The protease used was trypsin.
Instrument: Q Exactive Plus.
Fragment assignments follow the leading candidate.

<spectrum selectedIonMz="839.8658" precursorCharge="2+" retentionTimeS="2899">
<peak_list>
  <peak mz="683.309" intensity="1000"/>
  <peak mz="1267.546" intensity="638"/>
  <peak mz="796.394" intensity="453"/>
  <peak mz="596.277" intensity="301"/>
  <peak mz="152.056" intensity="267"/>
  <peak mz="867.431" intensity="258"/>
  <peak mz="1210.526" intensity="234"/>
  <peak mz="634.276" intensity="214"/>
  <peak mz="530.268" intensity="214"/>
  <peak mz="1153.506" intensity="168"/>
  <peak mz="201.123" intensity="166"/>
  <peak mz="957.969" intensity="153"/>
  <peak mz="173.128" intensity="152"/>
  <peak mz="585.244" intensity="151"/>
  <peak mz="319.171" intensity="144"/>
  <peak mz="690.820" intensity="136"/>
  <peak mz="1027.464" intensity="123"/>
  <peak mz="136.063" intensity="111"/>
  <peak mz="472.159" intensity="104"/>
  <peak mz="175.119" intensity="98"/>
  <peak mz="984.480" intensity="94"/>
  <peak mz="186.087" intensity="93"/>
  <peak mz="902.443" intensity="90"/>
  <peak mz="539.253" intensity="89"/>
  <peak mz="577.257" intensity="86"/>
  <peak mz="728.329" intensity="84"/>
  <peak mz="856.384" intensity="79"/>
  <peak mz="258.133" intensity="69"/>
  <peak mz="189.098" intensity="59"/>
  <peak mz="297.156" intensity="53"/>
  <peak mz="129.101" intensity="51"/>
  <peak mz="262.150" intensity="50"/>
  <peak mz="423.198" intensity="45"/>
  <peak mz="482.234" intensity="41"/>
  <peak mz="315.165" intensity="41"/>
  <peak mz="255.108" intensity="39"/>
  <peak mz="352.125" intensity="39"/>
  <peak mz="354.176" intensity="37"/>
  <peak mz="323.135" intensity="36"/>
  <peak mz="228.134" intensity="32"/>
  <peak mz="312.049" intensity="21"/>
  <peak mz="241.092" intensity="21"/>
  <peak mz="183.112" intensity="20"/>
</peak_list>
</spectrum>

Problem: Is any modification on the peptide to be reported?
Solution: Yes, report phosphorylation on S7 and carbamidomethylation on C8.

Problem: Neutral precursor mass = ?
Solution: Subtract 1.00728 from the m/z and multiply the result by 2: 1677.717 Da.

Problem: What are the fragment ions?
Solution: 683.309 -> y7, 1267.546 -> y14-98, 796.394 -> y8, 596.277 -> y6, 867.431 -> y9, 1210.526 -> y13-98, 634.276 -> y14-98^2, 1153.506 -> y12-98, 201.123 -> b2, 173.128 -> a2, 319.171 -> y3, 690.820 -> y15-98^2, 1027.464 -> y10, 175.119 -> y1, 539.253 -> y5, 577.257 -> y12-98^2, 262.150 -> y2, 482.234 -> y4, 315.165 -> int SIGG, 228.134 -> int IGG, 183.112 -> b2-18

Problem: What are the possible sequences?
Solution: ISIGGGS(ph)C(cam)AISGGYGSR (99%)